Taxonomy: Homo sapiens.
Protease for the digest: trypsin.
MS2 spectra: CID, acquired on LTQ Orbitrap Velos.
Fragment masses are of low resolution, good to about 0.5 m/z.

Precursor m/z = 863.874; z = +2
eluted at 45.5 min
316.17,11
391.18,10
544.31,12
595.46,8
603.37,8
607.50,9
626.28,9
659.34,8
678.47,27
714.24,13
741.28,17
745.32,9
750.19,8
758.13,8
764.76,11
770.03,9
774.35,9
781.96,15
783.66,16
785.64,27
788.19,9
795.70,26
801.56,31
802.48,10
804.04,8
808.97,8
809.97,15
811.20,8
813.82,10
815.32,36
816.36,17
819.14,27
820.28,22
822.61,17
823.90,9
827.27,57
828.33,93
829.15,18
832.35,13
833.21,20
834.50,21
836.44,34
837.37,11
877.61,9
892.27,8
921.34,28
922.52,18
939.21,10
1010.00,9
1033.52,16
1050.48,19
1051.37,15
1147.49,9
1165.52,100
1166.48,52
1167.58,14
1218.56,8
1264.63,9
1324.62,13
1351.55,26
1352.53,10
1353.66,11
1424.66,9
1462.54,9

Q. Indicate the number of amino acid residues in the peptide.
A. The peptide is 13 residues long.

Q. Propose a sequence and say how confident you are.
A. FVESVDEY(ph)QFVER, confident, 99%

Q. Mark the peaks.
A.
m/z 678.47: y5
m/z 921.34: y6
m/z 1050.48: y7
m/z 1165.52: y8
m/z 1264.63: y9
m/z 1351.55: y10
m/z 1324.62: b10
m/z 1147.49: y8-H2O
m/z 544.31: b5-H2O
m/z 659.34: b6-H2O
m/z 922.52: y6 iso1
m/z 1051.37: y7 iso1
m/z 1166.48: y8 iso1
m/z 1352.53: y10 iso1

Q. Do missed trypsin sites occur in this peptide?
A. None.

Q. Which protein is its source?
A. Large ribosomal subunit protein mL49 (MRPL49, Q13405), residues 38 to 50.

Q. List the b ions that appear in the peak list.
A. b10.

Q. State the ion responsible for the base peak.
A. It is y8 at m/z 1165.52: the last 8 residues (DEYQFVER), charge 1+.